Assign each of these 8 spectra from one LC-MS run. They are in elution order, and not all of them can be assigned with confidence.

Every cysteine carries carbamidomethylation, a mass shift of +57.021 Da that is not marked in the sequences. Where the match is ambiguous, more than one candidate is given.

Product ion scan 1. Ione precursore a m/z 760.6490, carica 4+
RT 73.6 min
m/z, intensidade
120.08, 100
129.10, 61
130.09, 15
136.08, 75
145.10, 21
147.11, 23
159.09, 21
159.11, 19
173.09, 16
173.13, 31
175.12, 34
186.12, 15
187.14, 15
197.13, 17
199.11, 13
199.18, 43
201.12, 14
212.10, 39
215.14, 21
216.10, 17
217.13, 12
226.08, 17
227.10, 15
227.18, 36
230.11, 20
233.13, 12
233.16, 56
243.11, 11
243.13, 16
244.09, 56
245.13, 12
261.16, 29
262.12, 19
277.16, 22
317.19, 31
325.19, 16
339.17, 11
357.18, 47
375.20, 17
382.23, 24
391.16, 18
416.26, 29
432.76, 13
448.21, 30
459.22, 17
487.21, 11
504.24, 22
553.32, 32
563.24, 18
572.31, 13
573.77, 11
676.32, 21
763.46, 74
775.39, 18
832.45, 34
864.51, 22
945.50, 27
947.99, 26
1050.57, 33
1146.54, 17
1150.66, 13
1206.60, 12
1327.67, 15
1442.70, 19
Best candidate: LFNELITAGANPNLKDNYGETPLHVAAR with an M+1 precursor
Match confidence: good
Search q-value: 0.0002 | Protein: Ankyrin repeat protein (TDE_2693, Q73J83) | Measured neutral mass: 3038.567 Da (M+1 peak)
Peak annotations: y1 175.12 | y3 317.19 | y4 416.26 | y5 553.32 | y5++ 277.16 | y7 763.46 | y7++ 382.23 | y8 864.51 | y8++ 432.76 | y10 1050.57 | y12 1327.67 | y13 1442.70 | y17++ 947.99 | b2 261.16 | b3 375.20 | b4 504.24 | b4-NH3 487.21 | a2 233.16 | internal-TA-CO 145.10 | internal-TA 173.09 | internal-IT-CO 187.14 | internal-IT-H2O 197.13 | internal-TP 199.11 | internal-LI-CO 199.18 | internal-NP 212.10 | internal-IT 215.14 | internal-NE-CO 216.10 | internal-NE-H2O 226.08 | internal-LI 227.18 | internal-TAG 230.11 | internal-GAN 243.11 | internal-EL 243.13 | internal-NE 244.09 | internal-FN 262.12 | internal-PNL 325.19 | internal-NEL-H2O 339.17 | internal-NEL 357.18 | internal-FNE 391.16 | imm F 120.08 | imm Y 136.08

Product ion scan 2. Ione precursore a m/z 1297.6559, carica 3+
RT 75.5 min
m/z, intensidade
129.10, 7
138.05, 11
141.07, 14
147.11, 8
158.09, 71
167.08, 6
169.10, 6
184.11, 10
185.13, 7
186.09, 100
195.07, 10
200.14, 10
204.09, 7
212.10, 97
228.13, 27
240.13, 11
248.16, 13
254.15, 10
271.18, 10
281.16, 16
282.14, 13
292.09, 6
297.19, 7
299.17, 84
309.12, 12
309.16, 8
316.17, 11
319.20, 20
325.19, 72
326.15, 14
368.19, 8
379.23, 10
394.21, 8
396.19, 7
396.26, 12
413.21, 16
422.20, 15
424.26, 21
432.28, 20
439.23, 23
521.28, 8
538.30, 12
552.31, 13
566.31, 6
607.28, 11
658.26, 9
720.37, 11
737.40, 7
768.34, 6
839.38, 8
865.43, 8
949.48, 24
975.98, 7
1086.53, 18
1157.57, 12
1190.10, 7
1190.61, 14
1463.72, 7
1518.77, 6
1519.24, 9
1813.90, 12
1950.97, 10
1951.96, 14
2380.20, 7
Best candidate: NAINPNLVQTTENTPAFIHGGPFANIAHGCNSVIATK with an M+2 precursor
Match confidence: fair
Close rivals: NAINPNLVQTTEN(+0.98)TPAFIHGGPFANIAHGCNSVIATK with an M+1 precursor - speculative
The 1 Da shift has two readings: isotope or deamidation.
Protein: Formate--tetrahydrofolate ligase (fhs, Q73RR6) | Measured neutral mass: 3889.946 Da (M+2 peak)
Peak annotations (top candidate): y1 147.11 | y2 248.16 | y3 319.20 | y4 432.28 | y9 949.48 | y10 1086.53 | y11 1157.57 | y18 1813.90 | y19 1950.97 | y19++ 975.98 | y23++ 1190.10 | b2 186.09 | b3 299.17 | b4 413.21 | b7 737.40 | y1-H2O 129.10 | b3-H2O 281.16 | b3-NH3 282.14 | b4-NH3 396.19 | b6-NH3 607.28 | b7-NH3 720.37 | a2 158.09 | a3 271.18 | internal-PA 169.10 | internal-NP-CO 184.11 | internal-AI 185.13 | internal-IN-CO 200.14 | internal-NP 212.10 | internal-IN 228.13 | internal-PAF 316.17 | internal-INP 325.19 | internal-NPN 326.15 | internal-PNLV 424.26 | internal-INPN 439.23 | internal-PNLVQ 552.31 | internal-PAFIH 566.31 | y23++ iso1 1190.61

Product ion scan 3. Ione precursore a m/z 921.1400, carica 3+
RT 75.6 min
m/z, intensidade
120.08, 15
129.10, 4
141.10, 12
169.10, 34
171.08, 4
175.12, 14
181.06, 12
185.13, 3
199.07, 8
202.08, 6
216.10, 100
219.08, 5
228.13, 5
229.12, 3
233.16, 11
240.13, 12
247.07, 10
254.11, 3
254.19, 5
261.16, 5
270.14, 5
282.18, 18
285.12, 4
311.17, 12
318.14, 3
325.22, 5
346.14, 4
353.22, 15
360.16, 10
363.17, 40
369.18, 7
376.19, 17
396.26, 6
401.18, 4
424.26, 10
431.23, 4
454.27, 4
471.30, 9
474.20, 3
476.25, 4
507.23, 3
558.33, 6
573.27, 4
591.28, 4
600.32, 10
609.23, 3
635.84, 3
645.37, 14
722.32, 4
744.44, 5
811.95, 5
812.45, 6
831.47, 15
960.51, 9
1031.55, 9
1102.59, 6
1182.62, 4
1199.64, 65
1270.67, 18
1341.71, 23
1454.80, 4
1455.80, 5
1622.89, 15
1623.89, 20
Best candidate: SQFIDMLNSTPAIAAPAAESVSSPAKR with an M+2 precursor
Match confidence: good
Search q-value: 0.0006 | Protein: Cytoplasmic filament protein A (cfpA, Q73PF7) | Measured neutral mass: 2760.398 Da (M+2 peak)
Peak annotations: y1 175.12 | y4 471.30 | y5 558.33 | y6 645.37 | y7 744.44 | y8 831.47 | y9 960.51 | y10 1031.55 | y11 1102.59 | y12 1199.64 | y12++ 600.32 | y13 1270.67 | y13++ 635.84 | y14 1341.71 | y15 1454.80 | y17 1622.89 | y17++ 811.95 | b2 216.10 | b3 363.17 | b4 476.25 | b5 591.28 | b6 722.32 | y4-NH3 454.27 | y12-NH3 1182.62 | b2-NH3 199.07 | b3-NH3 346.14 | b5-H2O 573.27 | internal-PA-CO 141.10 | internal-PA 169.10 | internal-AI 185.13 | internal-NS 202.08 | internal-DM-CO 219.08 | internal-LN 228.13 | internal-ID 229.12 | internal-FI-CO 233.16 | internal-AAP 240.13 | internal-DM 247.07 | internal-FI 261.16 | internal-TPA 270.14 | internal-PAI 282.18 | internal-AAPA 311.17 | internal-PAIA 353.22 | internal-IDM 360.16 | internal-PAAE 369.18 | internal-FID 376.19 | internal-PAIAA 424.26 | internal-DMLN 474.20 | internal-FIDM 507.23 | imm F 120.08 | y17++ iso1 812.45 | y15 iso1 1455.80 | y17 iso1 1623.89

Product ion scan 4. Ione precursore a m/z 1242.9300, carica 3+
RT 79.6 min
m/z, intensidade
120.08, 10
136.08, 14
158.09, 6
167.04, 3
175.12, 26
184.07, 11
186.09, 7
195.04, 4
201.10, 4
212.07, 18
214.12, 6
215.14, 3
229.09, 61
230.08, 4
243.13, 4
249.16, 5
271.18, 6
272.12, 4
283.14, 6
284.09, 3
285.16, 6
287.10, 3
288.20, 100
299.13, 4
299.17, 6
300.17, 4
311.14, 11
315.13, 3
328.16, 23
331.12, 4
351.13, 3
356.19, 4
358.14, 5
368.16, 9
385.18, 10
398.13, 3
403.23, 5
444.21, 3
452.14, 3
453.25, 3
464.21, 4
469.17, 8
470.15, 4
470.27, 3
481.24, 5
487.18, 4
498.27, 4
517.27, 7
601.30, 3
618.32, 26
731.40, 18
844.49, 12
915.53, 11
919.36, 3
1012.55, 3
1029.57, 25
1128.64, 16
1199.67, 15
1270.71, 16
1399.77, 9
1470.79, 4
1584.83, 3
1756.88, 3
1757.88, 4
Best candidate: NNVGLFDVSHM(+15.99)GEFYIEGDNAEAAVNALITNDIR with an M+2 precursor
Match confidence: good
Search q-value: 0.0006 | Protein: aminomethyltransferase (gcvT, Q73M82) | Measured neutral mass: 3725.768 Da (M+2 peak)
Peak annotations: y1 175.12 | y2 288.20 | y3 403.23 | y4 517.27 | y5 618.32 | y6 731.40 | y7 844.49 | y8 915.53 | y9 1029.57 | y10 1128.64 | y11 1199.67 | y12 1270.71 | y14 1470.79 | y15 1584.83 | y17 1756.88 | b2 229.09 | b3 328.16 | b4 385.18 | b5 498.27 | y1-NH3 158.09 | y2-NH3 271.18 | y5-NH3 601.30 | y9-NH3 1012.55 | b2-NH3 212.07 | b3-NH3 311.14 | b4-NH3 368.16 | b5-NH3 481.24 | a2 201.10 | a3 300.17 | a5 470.27 | internal-NA 186.09 | internal-NV 214.12 | internal-IT 215.14 | internal-DN 230.08 | internal-IE 243.13 | internal-AEA 272.12 | internal-AVN 285.16 | internal-GDN 287.10 | internal-NAL 299.17 | internal-NAE 315.13 | internal-TND 331.12 | internal-AAVN 356.19 | internal-GDNA 358.14 | internal-ITND 444.21 | imm F 120.08 | imm Y 136.08 | y17 iso1 1757.88

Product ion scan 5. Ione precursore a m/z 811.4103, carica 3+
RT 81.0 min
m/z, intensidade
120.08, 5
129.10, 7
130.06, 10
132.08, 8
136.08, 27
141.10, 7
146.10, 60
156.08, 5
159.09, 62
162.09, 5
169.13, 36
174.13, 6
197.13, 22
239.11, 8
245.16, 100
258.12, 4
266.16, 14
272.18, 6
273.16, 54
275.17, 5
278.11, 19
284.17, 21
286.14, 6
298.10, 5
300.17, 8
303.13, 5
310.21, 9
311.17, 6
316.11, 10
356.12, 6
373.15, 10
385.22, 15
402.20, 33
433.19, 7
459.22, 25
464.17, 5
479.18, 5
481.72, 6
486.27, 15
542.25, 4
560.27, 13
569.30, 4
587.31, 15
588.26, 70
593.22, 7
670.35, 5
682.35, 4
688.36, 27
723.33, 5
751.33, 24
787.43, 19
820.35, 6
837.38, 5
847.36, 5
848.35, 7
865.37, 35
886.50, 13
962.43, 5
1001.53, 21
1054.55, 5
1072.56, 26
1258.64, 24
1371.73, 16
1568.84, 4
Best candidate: (+26.02)-VFEGEYNPVLWADVVTTTTHK
Match confidence: good
Precursor error: +1.3 ppm | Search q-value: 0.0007 | Protein: Serine hydroxymethyltransferase (glyA, Q73JA7) | Measured neutral mass: 2431.209 Da
Peak annotations: y2 284.17 | y3 385.22 | y4 486.27 | y5 587.31 | y6 688.36 | y7 787.43 | y8 886.50 | y9 1001.53 | y10 1072.56 | y11 1258.64 | y12 1371.73 | b2 273.16 | b3 402.20 | b4 459.22 | b5 588.26 | b6 751.33 | b7 865.37 | b8 962.43 | y1-H2O 129.10 | y2-H2O 266.16 | y5-H2O 569.30 | y6-H2O 670.35 | y10-H2O 1054.55 | b7-H2O 847.36 | b7-NH3 848.35 | a2 245.16 | a5 560.27 | a6 723.33 | a7 837.38 | internal-PV-CO 169.13 | internal-PV 197.13 | internal-TH 239.11 | internal-WA 258.12 | internal-LW-CO 272.18 | internal-YN 278.11 | internal-ADV 286.14 | internal-EGE-H2O 298.10 | internal-LW 300.17 | internal-PVL 310.21 | internal-NPV 311.17 | internal-EGE 316.11 | internal-WAD 373.15 | internal-GEYN 464.17 | internal-EGEY 479.18 | imm F 120.08 | imm Y 136.08 | imm W 159.09

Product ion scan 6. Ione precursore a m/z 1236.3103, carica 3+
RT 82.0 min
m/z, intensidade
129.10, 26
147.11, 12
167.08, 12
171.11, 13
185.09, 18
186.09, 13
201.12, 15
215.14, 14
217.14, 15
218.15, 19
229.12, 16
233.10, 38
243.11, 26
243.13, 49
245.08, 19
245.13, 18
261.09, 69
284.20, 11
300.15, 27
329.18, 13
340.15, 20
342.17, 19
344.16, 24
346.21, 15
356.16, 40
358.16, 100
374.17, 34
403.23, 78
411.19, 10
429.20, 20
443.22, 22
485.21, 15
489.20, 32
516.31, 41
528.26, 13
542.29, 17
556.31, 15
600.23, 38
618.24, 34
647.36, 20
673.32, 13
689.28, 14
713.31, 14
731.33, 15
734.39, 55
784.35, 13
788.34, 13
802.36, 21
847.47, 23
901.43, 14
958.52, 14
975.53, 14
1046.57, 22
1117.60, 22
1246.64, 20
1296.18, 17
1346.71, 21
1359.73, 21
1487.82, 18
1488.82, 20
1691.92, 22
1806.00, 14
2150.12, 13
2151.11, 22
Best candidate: EMLEDIAVLTGGQVVSEELGFKLEAAQISMLGQAK with an M+2 precursor
Match confidence: fair
Close rivals: EMLEDIAVLTGGQ(+0.98)VVSEELGFKLEAAQISMLGQAK with an M+1 precursor - speculative
The 1 Da shift has two readings: isotope or deamidation.
Protein: Chaperonin GroEL (groEL, Q73NH7) | Measured neutral mass: 3705.909 Da (M+2 peak)
Peak annotations (top candidate): y1 147.11 | y2 218.15 | y3 346.21 | y4 403.23 | y5 516.31 | y6 647.36 | y7 734.39 | y8 847.47 | y9 975.53 | y10 1046.57 | y11 1117.60 | y12 1246.64 | y13 1359.73 | y14 1487.82 | y16 1691.92 | y20 2150.12 | b2 261.09 | b3 374.17 | b5 618.24 | b6 731.33 | b7 802.36 | b8 901.43 | y1-H2O 129.10 | y2-NH3 201.12 | y3-NH3 329.18 | y18-H2O++ 958.52 | b3-H2O 356.16 | b4-H2O 485.21 | b5-H2O 600.23 | b6-H2O 713.31 | b7-H2O 784.35 | a2 233.10 | internal-AV 171.11 | internal-GQ 186.09 | internal-LT 215.14 | internal-ML-CO 217.14 | internal-DI 229.12 | internal-GGQ 243.11 | internal-LE 243.13 | internal-ED 245.08 | internal-ML 245.13 | internal-IAV 284.20 | internal-DIA 300.15 | internal-LED-H2O 340.15 | internal-GGQV 342.17 | internal-TGGQ 344.16 | internal-LED 358.16 | internal-EDIA 429.20 | internal-MLED 489.20 | y14 iso1 1488.82 | y20 iso1 2151.11

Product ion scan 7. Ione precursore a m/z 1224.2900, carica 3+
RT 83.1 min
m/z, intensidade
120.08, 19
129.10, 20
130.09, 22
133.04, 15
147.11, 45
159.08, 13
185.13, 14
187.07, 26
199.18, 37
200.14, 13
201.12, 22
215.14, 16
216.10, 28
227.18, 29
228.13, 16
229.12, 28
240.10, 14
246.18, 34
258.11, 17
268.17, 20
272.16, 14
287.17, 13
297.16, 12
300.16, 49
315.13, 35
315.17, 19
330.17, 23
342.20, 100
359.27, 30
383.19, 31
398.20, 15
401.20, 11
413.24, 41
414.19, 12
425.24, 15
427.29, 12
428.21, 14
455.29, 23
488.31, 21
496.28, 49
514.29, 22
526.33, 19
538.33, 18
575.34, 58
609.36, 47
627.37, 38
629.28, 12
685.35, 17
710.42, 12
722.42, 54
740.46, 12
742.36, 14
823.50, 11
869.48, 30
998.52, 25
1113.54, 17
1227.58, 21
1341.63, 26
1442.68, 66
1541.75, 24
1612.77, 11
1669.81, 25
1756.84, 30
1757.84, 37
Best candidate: LIDLATLTGACVSALGEQVSGAVTNNDEFFSELVK with an M+2 precursor
Match confidence: firm
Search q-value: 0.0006 | Protein: Probable cytosol aminopeptidase (pepA, Q73QZ3) | Measured neutral mass: 3669.848 Da (M+2 peak)
Peak annotations: y1 147.11 | y2 246.18 | y3 359.27 | y4 488.31 | y5 575.34 | y7 869.48 | y8 998.52 | y9 1113.54 | y10 1227.58 | y11 1341.63 | y12 1442.68 | y13 1541.75 | y14 1612.77 | y15 1669.81 | y16 1756.84 | b2 227.18 | b3 342.20 | b4 455.29 | b5 526.33 | b6 627.37 | b7 740.46 | y1-H2O 129.10 | y1-NH3 130.09 | b6-H2O 609.36 | b8-H2O 823.50 | a2 199.18 | a4 427.29 | internal-TG 159.08 | internal-LA 185.13 | internal-GE 187.07 | internal-QV-CO 200.14 | internal-VT 201.12 | internal-TL 215.14 | internal-TN 216.10 | internal-QV 228.13 | internal-ID 229.12 | internal-EQ-H2O 240.10 | internal-EQ 258.11 | internal-LTG 272.16 | internal-QVS-H2O 297.16 | internal-DLA 300.16 | internal-GEQ 315.13 | internal-QVS 315.17 | internal-SEL 330.17 | internal-DLAT 401.20 | internal-IDLA 413.24 | internal-LGEQ 428.21 | imm F 120.08 | imm C(cam) 133.04 | y16 iso1 1757.84

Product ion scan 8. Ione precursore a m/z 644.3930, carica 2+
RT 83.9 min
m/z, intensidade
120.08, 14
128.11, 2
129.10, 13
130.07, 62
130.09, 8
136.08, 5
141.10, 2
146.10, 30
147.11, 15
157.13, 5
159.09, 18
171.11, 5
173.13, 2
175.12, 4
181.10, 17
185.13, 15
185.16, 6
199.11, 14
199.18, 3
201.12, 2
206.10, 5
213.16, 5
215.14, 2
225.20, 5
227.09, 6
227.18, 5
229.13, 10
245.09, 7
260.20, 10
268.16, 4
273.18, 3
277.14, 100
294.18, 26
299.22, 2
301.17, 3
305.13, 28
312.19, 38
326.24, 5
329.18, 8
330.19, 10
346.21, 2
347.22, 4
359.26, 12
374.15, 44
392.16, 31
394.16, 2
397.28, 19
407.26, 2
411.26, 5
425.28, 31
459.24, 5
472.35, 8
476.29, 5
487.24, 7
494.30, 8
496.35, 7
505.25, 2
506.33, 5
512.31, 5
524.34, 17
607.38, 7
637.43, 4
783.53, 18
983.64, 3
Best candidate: (+26.02)-FMSIPTLIVLK
Match confidence: good
Precursor error: +3.3 ppm | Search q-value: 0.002 | Protein: Thioredoxin (trx, Q73R53) | Measured neutral mass: 1286.771 Da
Peak annotations: y1 147.11 | y2 260.20 | y3 359.26 | y4 472.35 | y7 783.53 | y9 983.64 | b2 305.13 | b3 392.16 | b4 505.25 | y1-H2O 129.10 | y1-NH3 130.09 | b3-H2O 374.15 | b4-H2O 487.24 | a1 146.10 | a2 277.14 | internal-PT-CO 171.11 | internal-SI-CO 173.13 | internal-PT-H2O 181.10 | internal-IV-CO 185.16 | internal-PT 199.11 | internal-LI-CO 199.18 | internal-SI 201.12 | internal-IV 213.16 | internal-TL 215.14 | internal-LI 227.18 | internal-IPT-H2O 294.18 | internal-IPT 312.19 | internal-LIV 326.24 | internal-IPTL 425.28 | internal-PTLIV 524.34 | internal-PTLIVL 637.43 | imm F 120.08

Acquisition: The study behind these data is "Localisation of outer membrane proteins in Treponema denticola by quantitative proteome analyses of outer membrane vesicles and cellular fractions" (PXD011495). Sample species: Treponema denticola ATCC 35405. Sample details: strain: ATCC 35405. Proteins were cut into peptides with trypsin. Which instrument? Q Exactive.